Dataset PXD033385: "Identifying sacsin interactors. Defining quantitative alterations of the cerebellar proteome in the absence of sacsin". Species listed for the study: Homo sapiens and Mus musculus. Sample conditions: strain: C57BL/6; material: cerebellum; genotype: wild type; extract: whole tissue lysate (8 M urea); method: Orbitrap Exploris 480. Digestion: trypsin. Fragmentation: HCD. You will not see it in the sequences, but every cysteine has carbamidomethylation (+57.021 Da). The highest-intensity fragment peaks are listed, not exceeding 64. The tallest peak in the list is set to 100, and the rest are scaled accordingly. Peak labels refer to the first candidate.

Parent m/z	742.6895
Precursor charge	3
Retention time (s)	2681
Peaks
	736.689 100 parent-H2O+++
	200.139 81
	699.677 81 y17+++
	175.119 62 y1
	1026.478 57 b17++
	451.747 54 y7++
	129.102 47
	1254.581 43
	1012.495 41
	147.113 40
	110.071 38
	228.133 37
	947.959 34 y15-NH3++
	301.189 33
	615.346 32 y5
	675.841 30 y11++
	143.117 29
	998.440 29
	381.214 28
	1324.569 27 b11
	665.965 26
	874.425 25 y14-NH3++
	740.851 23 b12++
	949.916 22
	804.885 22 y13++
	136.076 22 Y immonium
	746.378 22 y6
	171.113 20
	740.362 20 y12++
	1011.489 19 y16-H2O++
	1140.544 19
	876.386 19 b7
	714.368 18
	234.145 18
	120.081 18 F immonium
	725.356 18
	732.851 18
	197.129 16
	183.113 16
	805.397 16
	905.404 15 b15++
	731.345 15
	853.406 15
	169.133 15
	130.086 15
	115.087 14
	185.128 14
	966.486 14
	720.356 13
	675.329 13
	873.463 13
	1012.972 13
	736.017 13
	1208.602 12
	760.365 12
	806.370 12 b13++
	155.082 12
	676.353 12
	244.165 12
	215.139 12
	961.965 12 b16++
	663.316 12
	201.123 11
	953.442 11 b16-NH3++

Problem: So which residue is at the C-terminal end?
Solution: Arginine, R.

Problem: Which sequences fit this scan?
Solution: EGQFREELGYDRMPTLER [0.99]